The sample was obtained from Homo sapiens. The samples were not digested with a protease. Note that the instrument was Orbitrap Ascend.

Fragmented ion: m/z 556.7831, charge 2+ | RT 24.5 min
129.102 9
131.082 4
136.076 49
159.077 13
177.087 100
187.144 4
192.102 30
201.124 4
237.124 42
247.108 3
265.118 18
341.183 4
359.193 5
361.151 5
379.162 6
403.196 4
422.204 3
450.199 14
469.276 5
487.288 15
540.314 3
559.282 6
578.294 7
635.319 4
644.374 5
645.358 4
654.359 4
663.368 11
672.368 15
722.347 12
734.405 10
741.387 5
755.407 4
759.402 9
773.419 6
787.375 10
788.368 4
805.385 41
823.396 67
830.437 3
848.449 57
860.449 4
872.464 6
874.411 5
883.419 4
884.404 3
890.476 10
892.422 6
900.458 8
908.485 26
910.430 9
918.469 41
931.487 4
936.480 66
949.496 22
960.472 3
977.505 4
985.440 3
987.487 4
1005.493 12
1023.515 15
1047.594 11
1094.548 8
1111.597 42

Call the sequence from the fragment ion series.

In neutral form, the 2+ precursor at m/z 556.7831 has a mass of 1111.552 Da.

Series: y; read from: C-terminus; start: water plus a proton (19.018):
y2 177.087: +158.069 = possibly A + S, or G + T (order not shown)
y(n) 663.368: +486.281 = a stretch that the mass alone does not identify
y(n) 734.405: +71.037 = A
y(n) 848.449: +114.044 = N
y(n) 949.496: +101.047 = T
From the last y ion to the whole peptide (MH+): 163.06 = Y

b ladder, read from the N-terminal end, beginning with a proton (1.007):
b2 265.118: +264.111 = possibly T + Y (order not shown)
b3 379.162: +114.044 = N
b4 450.199: +71.037 = A
b5 578.294: +128.095 = K
b6 635.319: +57.025 = G
b7 722.347: +87.028 = S
b8 823.396: +101.049 = T
b9 936.480: +113.084 = L/I
b10 1023.515: +87.035 = S
From the last b ion up to MH+ less water: 71.03 = A

The matched sequence, YTNAKGSTISA, has a theoretical mass of 1111.551 Da. Caveat: nothing in these steps tells L from I.

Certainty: confident, 99%
Explained peaks:
136.076	immonium Y
159.077	y2-18
177.087	y2
201.124	int. IS
237.124	a2
247.108	b2-18
265.118	b2
359.193	y8-17^2
361.151	b3-18
379.162	b3
403.196	b8-18^2
422.204	a4
450.199	b4
578.294	b5
635.319	b6
645.358	y7-18
663.368	y7
722.347	b7
734.405	y8
805.385	b8-18
823.396	b8
830.437	y9-18
848.449	y9
908.485	a9
918.469	b9-18
931.487	y10-18
936.480	b9
949.496	y10
1005.493	b10-18
1023.515	b10